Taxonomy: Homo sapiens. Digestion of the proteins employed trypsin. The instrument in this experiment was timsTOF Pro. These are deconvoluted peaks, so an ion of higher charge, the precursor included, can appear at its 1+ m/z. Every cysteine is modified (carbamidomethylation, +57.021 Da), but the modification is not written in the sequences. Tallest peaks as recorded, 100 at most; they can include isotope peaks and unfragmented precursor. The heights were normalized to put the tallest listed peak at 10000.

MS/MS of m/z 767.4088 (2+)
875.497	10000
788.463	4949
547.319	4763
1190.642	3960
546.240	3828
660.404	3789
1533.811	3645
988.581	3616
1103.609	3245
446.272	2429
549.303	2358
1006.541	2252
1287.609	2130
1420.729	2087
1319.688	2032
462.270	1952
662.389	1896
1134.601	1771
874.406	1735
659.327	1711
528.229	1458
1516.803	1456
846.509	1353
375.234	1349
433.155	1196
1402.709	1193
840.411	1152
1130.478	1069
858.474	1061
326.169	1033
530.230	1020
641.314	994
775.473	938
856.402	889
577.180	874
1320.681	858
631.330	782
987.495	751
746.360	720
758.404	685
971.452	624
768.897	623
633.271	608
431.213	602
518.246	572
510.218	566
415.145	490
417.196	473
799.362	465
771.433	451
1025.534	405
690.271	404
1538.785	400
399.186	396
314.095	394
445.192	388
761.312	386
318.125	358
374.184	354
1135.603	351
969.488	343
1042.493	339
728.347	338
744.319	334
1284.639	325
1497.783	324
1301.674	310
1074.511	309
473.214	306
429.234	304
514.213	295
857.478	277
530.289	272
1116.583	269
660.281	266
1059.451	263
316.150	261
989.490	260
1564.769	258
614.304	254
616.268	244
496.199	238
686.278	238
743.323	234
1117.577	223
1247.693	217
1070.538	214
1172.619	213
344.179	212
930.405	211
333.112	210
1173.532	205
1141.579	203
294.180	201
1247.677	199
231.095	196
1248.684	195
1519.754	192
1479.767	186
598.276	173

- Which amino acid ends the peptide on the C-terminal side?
  Arginine, written R.

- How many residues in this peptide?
  14 amino acid residues.

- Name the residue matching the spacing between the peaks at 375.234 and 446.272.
  Gap: 71.038 | Match: alanine (A) | Residue mass: 71.037

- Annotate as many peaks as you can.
  y3 = 375.234; y4 = 446.272; y5 = 547.319; y6 = 660.404; y7 = 788.463; y8 = 875.497; y9 = 988.581; y10 = 1103.609; y11 = 1190.642; y12 = 1319.688; y13 = 1420.729; b3 = 344.179; b4 = 431.213; b5 = 546.240; b6 = 659.327; b7 = 746.360; b8 = 874.406; b9 = 987.495; y5-NH3 = 530.289; y7-NH3 = 771.433; y8-H2O = 857.478; y8-NH3 = 858.474; y11-H2O = 1172.619; y12-H2O = 1301.674; y13-H2O = 1402.709; b3-H2O = 326.169; b5-H2O = 528.229; b6-H2O = 641.314; b7-H2O = 728.347; b8-H2O = 856.402; b9-H2O = 969.488; b10-H2O = 1070.538; b11-H2O = 1141.579; a5 = 518.246; a6 = 631.330; p-H2O 2+ = 758.404; p = 1533.811; internal TE = 231.095; internal SDL = 316.150; internal TESD = 433.155; internal ESDL = 445.192; y12 iso1 = 1320.681

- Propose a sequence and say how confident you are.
  ITESDLSQLTASIR - 0.99